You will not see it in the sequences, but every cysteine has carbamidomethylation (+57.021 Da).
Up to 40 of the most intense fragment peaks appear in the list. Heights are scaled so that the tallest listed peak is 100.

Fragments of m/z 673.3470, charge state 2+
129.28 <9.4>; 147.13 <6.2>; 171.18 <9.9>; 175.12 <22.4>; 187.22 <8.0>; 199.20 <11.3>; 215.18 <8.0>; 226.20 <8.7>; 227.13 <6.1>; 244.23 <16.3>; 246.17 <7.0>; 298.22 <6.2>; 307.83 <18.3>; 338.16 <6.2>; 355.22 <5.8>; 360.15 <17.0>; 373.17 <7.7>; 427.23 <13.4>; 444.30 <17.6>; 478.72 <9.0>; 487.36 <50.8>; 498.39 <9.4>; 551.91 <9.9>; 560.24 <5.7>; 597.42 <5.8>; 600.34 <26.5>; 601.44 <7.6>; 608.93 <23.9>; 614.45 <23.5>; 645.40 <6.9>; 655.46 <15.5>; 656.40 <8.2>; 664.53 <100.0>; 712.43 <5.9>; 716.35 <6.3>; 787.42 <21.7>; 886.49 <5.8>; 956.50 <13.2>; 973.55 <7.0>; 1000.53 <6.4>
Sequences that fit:
- LTMNVADNAQLR (prob. 0.99)
Modified residues: none; Formula: C55H96N18O19S; Calculated monoisotopic mass: 1344.6820 Da; Precursor error: -1.9 ppm; Matched intensity: 40%; Bond coverage: 7 of 11; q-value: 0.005; Neutral mass: 1344.679 Da
Assigned peaks: 175.12 -> y1 +R, 487.36 -> y4 +AQL, 716.35 -> y6 +DN, 787.42 -> y7 +A, 886.49 -> y8 +V, 1000.53 -> y9 +N, 215.18 -> b2 +LT, 187.22 -> a2, 664.53 -> prec-H2O²⁺

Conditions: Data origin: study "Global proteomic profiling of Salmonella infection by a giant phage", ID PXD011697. Conditions of this sample: organism: Salmonella enterica serovar Typhimurium; material: cells; medium: M9CA medium with glucose. Peptides were produced with trypsin as the protease. MS used: Orbitrap Fusion Lumos. Fragment masses are of low resolution, good to about 0.5 m/z.